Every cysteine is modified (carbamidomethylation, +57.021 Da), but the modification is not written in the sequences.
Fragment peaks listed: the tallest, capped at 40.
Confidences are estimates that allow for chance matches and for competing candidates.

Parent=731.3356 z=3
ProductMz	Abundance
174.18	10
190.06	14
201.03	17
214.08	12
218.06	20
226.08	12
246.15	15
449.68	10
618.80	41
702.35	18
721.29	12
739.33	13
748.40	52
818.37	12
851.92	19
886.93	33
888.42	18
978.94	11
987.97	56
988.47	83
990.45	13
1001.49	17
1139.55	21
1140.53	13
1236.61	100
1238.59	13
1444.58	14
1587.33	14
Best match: GCSDATLNHPPYMPYLEAR, probability 0.90
Mods: only the fixed ones
Theoretical neutral mass: 2190.9827 Da
Matched intensity: 66%
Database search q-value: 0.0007
Protein: Sucrase-isomaltase, intestinal (Mgam, A0A571BF69)
Observed mass: 2190.985 Da
Explained peaks: 190.06 (a_2), 218.06 (b_2), 246.15 (y_2), 618.80 (y_10++), 748.40 (y_6), 886.93 (y_15++), 987.97 (y_17++), 988.47 (y_17++ 13C), 1139.55 (y_9), 1236.61 (y_10), 1444.58 (b_13)

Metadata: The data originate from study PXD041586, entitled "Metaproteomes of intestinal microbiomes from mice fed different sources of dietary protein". Sample conditions: strain: C57BL/6J; material: feces; treatment: 20% casein protein diet. The protease used was trypsin. The fragmentation method was HCD, and the measurements were made on Q Exactive HF.